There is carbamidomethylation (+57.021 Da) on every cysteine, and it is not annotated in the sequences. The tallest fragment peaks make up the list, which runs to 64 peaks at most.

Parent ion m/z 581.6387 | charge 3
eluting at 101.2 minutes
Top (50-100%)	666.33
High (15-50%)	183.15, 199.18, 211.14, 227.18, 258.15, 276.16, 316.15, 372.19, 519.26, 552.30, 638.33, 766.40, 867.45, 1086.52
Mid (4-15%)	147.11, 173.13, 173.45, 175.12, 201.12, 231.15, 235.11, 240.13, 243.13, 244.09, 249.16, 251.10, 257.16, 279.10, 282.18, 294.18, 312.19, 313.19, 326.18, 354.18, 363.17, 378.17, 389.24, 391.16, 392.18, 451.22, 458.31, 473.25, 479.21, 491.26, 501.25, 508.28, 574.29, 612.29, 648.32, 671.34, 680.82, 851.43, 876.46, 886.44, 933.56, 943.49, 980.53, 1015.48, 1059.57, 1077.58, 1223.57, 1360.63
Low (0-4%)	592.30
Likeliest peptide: KGADFFPLTVDYIEK
Chance of being right: 99%
Mods: none
Error: +0.9 ppm
Protein match: Polyribonucleotide nucleotidyltransferase (pnp, Q8RIA1)
Protein positions: 56-70
Neutral mass: 1741.894 Da
Assignments: y1 (147.11); int. TV-CO (173.13); int. PL-CO (183.15); int. TV (201.12); int. PL (211.14); b3-NH3 (240.13); int. IE (243.13); int. GAD (244.09); int. DY-CO (251.10); b3 (257.16); y2-H2O (258.15); y2 (276.16); int. DY (279.10); int. PLT-H2O (294.18); int. PLT (312.19); int. TVD (316.15); b4-H2O (354.18); b4 (372.19); int. VDY (378.17); y3 (389.24); int. GADF (391.16); int. DYI (392.18); int. TVDY (479.21); a5 (491.26); b5-H2O (501.25); b5 (519.26); y4 (552.30); a6 (638.33); b6-H2O (648.32); b6 (666.33); y6 (766.40); y7 (867.45); b8 (876.46); y8 (980.53); y9 (1077.58)

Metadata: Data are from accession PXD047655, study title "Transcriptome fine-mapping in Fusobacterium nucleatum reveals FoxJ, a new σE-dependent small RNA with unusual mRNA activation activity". The sample is from Fusobacterium nucleatum subsp. nucleatum ATCC 23726. Recorded for this sample: strain: ATCC 23726; material: cells; genome: NZ_CP028109.1. Protein cleavage by trypsin. The fragmentation method was HCD, and the measurements were made on Orbitrap Fusion.